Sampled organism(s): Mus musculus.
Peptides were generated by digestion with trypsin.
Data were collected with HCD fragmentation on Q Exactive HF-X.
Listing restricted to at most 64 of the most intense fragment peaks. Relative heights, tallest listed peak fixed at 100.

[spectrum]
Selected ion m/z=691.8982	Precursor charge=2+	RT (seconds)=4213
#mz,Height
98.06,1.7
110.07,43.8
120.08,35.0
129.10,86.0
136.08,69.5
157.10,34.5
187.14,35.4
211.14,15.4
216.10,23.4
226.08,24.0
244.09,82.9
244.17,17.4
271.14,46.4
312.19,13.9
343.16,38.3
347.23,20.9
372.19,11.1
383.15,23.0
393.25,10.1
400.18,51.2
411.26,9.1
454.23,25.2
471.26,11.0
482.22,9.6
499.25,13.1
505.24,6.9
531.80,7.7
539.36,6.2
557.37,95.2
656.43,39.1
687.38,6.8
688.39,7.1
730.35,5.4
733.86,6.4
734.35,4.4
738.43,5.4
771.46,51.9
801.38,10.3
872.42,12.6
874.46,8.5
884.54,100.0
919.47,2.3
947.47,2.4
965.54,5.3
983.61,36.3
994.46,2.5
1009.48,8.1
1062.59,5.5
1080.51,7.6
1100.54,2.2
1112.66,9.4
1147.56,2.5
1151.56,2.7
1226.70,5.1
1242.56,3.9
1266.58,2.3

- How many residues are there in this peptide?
  The peptide has 13 residues.

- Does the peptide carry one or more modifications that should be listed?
  Nope.

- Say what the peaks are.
  y8 = 884.54; y5 = 557.37; a2 = 129.10; NE internal = 244.09; y7 = 771.46; b4 = 400.18; b3 = 271.14; y6 = 656.43; VNE internal = 343.16; y9 = 983.61; b2 = 157.10; NE-H2O internal = 226.08; NE-CO internal = 216.10; b4-NH3 = 383.15; y3 = 347.23; PL internal = 211.14; PLT internal = 312.19; b5 = 499.25; a4 = 372.19; a5 = 471.26; b5-NH3 = 482.22; y10 = 1112.66; VPLT internal = 411.26; y5-H2O = 539.36; y11 = 1226.70

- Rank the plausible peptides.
  GVNEVLDVPLTVK (confidence 99%)
Likely interfering peptide: TIDYRKGDSWAYIQYESLDAAHAAWTHMR/5 at m/z 691.93, with y5 = 730.35; y6 = 801.38; y7 = 872.42; y8 = 1009.48; y9 = 1080.51; y10 = 1151.56; y11 = 1266.58